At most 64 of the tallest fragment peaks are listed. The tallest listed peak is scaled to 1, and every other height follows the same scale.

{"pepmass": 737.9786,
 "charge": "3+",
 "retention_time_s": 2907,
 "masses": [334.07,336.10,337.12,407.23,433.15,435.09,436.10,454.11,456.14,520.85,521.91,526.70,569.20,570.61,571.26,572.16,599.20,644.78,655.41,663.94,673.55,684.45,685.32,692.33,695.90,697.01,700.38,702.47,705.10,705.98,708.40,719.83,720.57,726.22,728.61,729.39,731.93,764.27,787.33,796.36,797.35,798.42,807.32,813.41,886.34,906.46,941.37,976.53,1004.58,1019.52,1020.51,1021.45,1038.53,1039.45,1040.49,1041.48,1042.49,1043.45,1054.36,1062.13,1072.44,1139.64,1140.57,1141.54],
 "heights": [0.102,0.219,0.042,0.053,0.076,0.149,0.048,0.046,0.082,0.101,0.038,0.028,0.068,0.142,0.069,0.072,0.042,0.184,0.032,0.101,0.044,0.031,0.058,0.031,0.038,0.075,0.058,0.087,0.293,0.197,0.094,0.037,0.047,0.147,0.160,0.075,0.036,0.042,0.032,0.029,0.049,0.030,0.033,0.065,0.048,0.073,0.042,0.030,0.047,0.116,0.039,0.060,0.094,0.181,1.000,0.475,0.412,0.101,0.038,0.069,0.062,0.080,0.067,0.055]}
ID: FM(+15.99)NYLQQQAGEGTEEHQDA - 90%
PTMs: oxidation on M2; Error: -1.6 ppm; Bond coverage: 8 of 18; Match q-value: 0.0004; Precursor neutral mass: 2210.914 Da; Peptide ends: one end was not made by the enzyme; Stretches of unproven order: F1-L5, Q8-A9, G10-E11, G12-E14, E15-Q17
Assigned peaks:
599.20: y5
886.34: y8
1072.44: y10
700.38: y13 2+
764.27: y14 2+
685.32: b5
813.41: b6
941.37: b7
570.61: b9 2+
663.94: b11 2+
1004.58: b17 2+
1062.13: b18 2+
796.36: b6-NH3

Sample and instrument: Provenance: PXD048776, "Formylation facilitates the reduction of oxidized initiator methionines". The sample under study is from Escherichia coli. Experimental condition: method: C18 nanoLC, Orbitrap Fusion Lumos, positive mode, DDA CID. Proteolysis: trypsin. Fragmentation used: CID. The fragment scans are low resolution (about ±0.5 m/z).